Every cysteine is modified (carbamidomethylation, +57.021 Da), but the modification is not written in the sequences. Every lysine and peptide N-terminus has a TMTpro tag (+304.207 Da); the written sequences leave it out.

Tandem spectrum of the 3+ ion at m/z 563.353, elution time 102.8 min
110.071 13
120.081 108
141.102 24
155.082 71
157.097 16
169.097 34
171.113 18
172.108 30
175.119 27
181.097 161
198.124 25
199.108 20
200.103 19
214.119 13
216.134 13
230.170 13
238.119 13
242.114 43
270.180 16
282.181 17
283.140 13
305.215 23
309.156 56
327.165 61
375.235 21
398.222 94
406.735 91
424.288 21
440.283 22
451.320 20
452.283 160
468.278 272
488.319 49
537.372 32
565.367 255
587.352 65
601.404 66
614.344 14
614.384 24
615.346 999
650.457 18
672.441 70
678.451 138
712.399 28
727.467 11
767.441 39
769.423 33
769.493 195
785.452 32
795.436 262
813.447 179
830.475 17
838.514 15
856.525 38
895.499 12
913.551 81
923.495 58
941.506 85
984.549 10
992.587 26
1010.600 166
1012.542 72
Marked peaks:
m/z 120.081: imm F
m/z 175.119: y1
m/z 242.114: internal PGS
m/z 282.181: internal PAI
m/z 305.215: intact tag
m/z 375.235: y3
m/z 424.288: a1
m/z 452.283: b1
m/z 488.319: y4
m/z 537.372: a2
m/z 565.367: b2
m/z 601.404: y5
m/z 650.457: a3
m/z 672.441: y6
m/z 678.451: b3
m/z 769.493: y7
m/z 838.514: y8-18
m/z 856.525: y8
m/z 913.551: y9
m/z 992.587: y10-18
m/z 1010.600: y10
Candidate: FIIPGSPAIISIR
How sure: high, 99%
Could also be: n/a
PTMs: only the fixed ones
Chemical formula: C74[13C]7H135N17[15N]2O19
Calculated mass: 1687.0357 Da
Intensity explained: 34%
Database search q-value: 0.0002
Observed mass: 1687.037 Da
Order not shown by the fragments: S11-I12

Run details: The analysed material came from Rattus norvegicus. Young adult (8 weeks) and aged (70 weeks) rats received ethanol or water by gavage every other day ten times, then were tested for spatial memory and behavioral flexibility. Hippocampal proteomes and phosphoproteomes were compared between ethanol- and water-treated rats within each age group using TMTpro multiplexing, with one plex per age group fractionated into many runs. Experimental condition: material: hippocampus; time: young adult (8 weeks old at start); tmt mix: ethanol gavage and water gavage rats; fraction: 2. The protease here was trypsin. Instrument: Q Exactive HF.